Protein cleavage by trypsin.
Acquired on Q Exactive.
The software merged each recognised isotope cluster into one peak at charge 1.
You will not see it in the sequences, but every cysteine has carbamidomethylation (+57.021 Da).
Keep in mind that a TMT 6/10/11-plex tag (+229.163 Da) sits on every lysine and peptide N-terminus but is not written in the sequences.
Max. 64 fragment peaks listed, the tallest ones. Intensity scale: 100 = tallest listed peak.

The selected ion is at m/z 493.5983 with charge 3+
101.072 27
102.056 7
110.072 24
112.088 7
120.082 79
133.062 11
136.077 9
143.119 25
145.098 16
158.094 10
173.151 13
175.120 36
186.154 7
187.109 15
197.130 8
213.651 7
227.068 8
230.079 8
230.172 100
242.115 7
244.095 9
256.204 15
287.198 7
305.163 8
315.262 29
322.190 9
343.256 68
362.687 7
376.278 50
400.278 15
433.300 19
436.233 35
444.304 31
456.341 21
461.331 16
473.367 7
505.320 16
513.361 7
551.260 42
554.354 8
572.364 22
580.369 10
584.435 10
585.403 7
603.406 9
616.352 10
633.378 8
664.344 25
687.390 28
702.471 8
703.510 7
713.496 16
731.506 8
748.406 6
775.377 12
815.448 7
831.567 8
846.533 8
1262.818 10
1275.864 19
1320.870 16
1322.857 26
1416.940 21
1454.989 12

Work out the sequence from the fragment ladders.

Precursor record: m/z 493.5983 | charge 3+ | neutral mass 1477.773 Da.

Series: y; read from: C-terminus; start: water plus a proton (19.018):
y1 175.120: +156.102 = R
y2 322.190: +147.070 = F
y3 436.233: +114.043 = N
y4 551.260: +115.027 = D
y5 664.344: +113.084 = L/I
Mass difference, last y ion to MH+: 814.44 = residues left unassigned

b series, read from the N-terminus, starting from a proton (1.007):
b1 343.256: +342.249 = L/I with the terminal +229.16
b2 444.304: +101.048 = T
b3 572.364: +128.060 = Q
b4 687.390: +115.026 = D
b5 815.448: +128.058 = Q

The matching sequence is LTQDQLDNFR, which has a calculated mass of 1477.773 Da. Telling L from I takes more than these masses.

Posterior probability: 99%
Explained peaks: 101.072 immonium Q | 112.088 immonium R-NH3 | 120.082 immonium F | 158.094 y1-NH3 | 175.120 y1 | 230.172 whole tag | 305.163 y2-NH3 | 315.262 a1 | 322.190 y2 | 343.256 b1 | 436.233 y3 | 444.304 b2 | 551.260 y4 | 554.354 b3-H2O | 572.364 b3 | 664.344 y5 | 687.390 b4 | 775.377 y6-NH3 | 815.448 b5